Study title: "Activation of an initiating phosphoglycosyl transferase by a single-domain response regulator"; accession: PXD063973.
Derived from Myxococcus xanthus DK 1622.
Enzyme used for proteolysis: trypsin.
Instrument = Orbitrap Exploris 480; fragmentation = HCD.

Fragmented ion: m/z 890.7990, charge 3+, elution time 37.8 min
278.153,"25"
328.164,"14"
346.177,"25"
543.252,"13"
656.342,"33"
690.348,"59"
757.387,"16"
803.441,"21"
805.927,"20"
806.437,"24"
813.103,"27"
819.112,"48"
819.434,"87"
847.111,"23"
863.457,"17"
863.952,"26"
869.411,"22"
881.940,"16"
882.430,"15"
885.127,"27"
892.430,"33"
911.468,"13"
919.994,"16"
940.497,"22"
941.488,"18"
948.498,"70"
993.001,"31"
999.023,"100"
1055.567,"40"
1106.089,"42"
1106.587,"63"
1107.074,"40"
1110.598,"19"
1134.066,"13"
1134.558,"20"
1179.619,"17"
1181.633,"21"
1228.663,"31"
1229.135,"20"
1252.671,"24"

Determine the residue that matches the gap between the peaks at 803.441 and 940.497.
The residue mass of histidine (H) is 137.059, which matches the gap of 137.056.

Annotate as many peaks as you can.
y2 278.15, y6 690.35, y7 803.44, y8 940.50, y10 1110.60, y11 1181.63, y12 1252.67, y16 2+ 805.93, y18 2+ 919.99, y19 2+ 948.50, y20 2+ 999.02, y21 2+ 1055.57, y22 2+ 1106.09, y23 2+ 1179.62, y18-NH3 2+ 911.47, b6-H2O 543.25, b7-H2O 656.34, b8-H2O 757.39, p-NH3 3+ 885.13, internal-TPF-H2O 328.16, internal-TPF 346.18, y22 2+ 13C 1106.59

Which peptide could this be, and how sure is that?
1. GGTPFTLTGLDTSGLAAGLHLPVSEMK - 0.99

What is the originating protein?
Peptidase, U32 family (MXAN_5839, Q1D047), residues 511 to 537.